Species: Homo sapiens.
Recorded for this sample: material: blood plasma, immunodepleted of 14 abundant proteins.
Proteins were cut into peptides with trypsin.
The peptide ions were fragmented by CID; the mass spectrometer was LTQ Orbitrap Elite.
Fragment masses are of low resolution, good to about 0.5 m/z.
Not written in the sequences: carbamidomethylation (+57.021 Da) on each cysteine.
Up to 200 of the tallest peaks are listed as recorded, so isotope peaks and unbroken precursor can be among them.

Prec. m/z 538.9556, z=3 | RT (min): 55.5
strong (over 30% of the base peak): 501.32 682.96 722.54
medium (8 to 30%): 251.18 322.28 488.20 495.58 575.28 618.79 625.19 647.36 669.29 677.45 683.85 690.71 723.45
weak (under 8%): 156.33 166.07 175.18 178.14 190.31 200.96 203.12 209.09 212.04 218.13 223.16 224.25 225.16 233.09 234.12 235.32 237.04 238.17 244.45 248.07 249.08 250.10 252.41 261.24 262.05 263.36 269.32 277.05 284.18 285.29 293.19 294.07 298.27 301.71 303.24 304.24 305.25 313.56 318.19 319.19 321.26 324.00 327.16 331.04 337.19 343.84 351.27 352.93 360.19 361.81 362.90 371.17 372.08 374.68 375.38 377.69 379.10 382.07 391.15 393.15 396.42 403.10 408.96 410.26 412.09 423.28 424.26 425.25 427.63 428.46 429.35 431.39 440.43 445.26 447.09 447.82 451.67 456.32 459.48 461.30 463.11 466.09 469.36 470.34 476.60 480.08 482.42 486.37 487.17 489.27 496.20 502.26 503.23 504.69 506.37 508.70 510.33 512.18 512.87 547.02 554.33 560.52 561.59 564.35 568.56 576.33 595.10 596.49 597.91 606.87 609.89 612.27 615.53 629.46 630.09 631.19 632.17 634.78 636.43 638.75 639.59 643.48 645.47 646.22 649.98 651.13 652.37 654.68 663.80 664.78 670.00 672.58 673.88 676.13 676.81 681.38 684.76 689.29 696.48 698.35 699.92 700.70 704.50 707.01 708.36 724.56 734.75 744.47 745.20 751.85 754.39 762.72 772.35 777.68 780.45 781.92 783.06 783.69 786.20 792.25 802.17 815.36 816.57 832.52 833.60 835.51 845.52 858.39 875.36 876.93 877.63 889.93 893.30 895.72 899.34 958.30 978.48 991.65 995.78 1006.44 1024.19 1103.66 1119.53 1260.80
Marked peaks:
- 175.18: y1 +R
- 375.38: y3 +LS
- 488.20: y4 +L
- 625.19: y5 +H
- 722.54: y6 +P
- 835.51: y7 +L
- 575.28: y10^2 +GPC
- 618.79: y11^2 +S
- 647.36: y12^2 +G
- 682.96: y13^2 +A
- 501.32: y14^3 +H
- 251.18: b2 +LH
- 322.28: b3 +A
- 780.45: b8
- 893.30: b9 +L
- 677.45: b13^2
- 223.16: a2
- 495.58: b10^2 or y14-H2O^3
- 489.27: y4+i
- 723.45: y6+i
Call: LHAGSGPCLPHLLSR
Reliability: very high
Chemical formula: C70H115N23O19S
Bonds covered: 12 of 14
From protein: Alpha-2-antiplasmin (SERPINF2, P08697)
Position in protein: 136-150
Species: Homo sapiens
Peptide ends: one end was not made by the enzyme